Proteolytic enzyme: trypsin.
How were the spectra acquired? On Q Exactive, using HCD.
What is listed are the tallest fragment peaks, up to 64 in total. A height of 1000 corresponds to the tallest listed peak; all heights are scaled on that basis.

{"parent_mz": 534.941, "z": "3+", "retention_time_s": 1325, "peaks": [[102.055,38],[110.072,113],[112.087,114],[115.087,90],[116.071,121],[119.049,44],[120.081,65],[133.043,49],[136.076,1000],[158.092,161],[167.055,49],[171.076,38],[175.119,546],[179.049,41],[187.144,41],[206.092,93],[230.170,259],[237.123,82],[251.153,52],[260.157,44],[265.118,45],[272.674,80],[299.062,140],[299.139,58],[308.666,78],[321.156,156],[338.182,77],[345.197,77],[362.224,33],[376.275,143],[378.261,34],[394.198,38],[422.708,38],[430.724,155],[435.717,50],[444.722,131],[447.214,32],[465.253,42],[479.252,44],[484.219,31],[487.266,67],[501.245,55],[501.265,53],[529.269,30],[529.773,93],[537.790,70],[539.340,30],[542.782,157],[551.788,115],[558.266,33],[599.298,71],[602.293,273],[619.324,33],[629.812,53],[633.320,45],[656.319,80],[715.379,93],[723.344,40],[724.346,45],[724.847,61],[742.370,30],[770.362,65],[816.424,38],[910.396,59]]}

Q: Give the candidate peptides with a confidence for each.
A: {"[+229.1629]-DRDGNTLTYYR": "secure"}

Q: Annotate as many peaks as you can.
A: 175.119 = y1; 338.182 = y2; 501.245 = y3; 602.293 = y4; 715.379 = y5; 816.424 = y6; 629.812 = y10 2+; 345.197 = b1; 251.153 = b2 2+; 308.666 = b3 2+; 394.198 = b5 2+; 444.722 = b6 2+; 501.265 = b7 2+; 551.788 = b8 2+; 633.320 = b9 2+; 158.092 = y1-NH3; 321.156 = y2-NH3; 484.219 = y3-NH3; 599.298 = b3-NH3; 656.319 = b4-NH3; 770.362 = b5-NH3; 435.717 = b6-H2O 2+; 542.782 = b8-H2O 2+; 529.269 = prec-NH3 3+; 237.123 = TY-CO internal; 265.118 = TY internal; 479.252 = TLTY internal; 112.087 = immonium R-NH3; 136.076 = immonium Y; 230.170 = intact tag

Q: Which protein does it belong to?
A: Complement component C9 (C9, P02748), residues 184 to 194.